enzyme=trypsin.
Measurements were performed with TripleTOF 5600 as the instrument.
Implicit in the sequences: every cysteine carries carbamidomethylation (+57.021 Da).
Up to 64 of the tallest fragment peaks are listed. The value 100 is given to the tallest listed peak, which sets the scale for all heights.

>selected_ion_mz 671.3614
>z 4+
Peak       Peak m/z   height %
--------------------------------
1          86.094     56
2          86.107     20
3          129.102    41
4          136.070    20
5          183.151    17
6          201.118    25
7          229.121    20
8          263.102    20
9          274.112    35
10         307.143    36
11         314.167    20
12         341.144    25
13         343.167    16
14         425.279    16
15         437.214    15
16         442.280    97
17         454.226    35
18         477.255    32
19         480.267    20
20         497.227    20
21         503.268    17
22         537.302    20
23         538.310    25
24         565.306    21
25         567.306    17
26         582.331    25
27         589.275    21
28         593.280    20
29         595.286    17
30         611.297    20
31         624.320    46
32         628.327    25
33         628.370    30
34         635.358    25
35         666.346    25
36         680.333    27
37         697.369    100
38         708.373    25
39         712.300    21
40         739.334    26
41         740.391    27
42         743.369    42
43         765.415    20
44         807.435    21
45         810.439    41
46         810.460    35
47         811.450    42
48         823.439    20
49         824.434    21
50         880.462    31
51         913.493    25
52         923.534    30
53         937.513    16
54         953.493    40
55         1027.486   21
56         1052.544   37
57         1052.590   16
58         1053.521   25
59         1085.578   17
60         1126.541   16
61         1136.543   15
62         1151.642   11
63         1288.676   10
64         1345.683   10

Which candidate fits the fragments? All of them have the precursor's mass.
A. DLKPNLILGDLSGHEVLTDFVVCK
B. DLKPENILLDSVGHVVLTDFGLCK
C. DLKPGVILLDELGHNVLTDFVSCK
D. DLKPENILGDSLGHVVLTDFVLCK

Choice B, DLKPENILLDSVGHVVLTDFGLCK. How many b and y ions does each candidate match? 2 for A, 13 for B, 2 for C and 5 for D.

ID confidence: 99%
Peaks accounted for: 86.094: imm(L/I); 129.102: y1-H2O; 229.121: b2; 307.143: y2; 477.255: y4; 565.306: b5-H2O; 567.306: b10-H2O^2; 624.320: y5; 680.333: b6-NH3; 739.334: y6; 807.435: b15-NH3^2; 810.439: b7; 880.462: y16^2; 913.493: b17-NH3^2; 923.534: b8; 953.493: y8; 1052.544: y9; 1151.642: b10; 1288.676: y11; 1345.683: y12